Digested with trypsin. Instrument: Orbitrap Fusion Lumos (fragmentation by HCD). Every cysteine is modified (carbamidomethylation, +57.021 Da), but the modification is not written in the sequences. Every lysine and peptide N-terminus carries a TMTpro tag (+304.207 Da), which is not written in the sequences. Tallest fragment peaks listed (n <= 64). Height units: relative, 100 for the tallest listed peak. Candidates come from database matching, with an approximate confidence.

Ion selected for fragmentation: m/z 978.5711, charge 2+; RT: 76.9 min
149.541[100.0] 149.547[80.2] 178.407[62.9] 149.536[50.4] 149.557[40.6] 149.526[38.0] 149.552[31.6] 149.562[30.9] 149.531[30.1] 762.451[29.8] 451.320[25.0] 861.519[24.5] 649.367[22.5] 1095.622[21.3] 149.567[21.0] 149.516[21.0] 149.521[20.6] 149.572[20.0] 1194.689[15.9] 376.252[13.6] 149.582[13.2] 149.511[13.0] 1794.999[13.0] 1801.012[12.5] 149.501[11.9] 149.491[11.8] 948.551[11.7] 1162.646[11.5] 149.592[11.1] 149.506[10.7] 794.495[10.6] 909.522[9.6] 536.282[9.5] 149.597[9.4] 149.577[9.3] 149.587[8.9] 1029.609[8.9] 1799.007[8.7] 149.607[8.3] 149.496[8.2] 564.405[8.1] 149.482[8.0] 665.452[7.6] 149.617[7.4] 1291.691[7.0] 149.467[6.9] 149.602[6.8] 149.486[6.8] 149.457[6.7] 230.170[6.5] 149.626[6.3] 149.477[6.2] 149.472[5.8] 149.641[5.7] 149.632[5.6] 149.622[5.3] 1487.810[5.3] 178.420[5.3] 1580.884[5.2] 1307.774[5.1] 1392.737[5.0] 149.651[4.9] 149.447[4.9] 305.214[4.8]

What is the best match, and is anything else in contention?
1. ACLIVSVDETIK (confidence 99%)

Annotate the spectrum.
m/z 451.320: y1
m/z 564.405: y2
m/z 665.452: y3
m/z 794.495: y4
m/z 909.522: y5
m/z 1095.622: y7
m/z 1194.689: y8
m/z 1307.774: y9
m/z 1580.884: y11
m/z 376.252: b1
m/z 536.282: b2
m/z 649.367: b3
m/z 762.451: b4
m/z 861.519: b5
m/z 948.551: b6
m/z 1162.646: b8
m/z 1291.691: b9
m/z 1392.737: b10
m/z 1029.609: b7-H2O
m/z 1487.810: b11-H2O
m/z 305.214: intact tag

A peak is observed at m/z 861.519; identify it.
m/z 861.519 = b5; the first 5 residues (ACLIV), charge 1+.

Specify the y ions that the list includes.
y1, y2, y3, y4, y5, y7, y8, y9 and y11.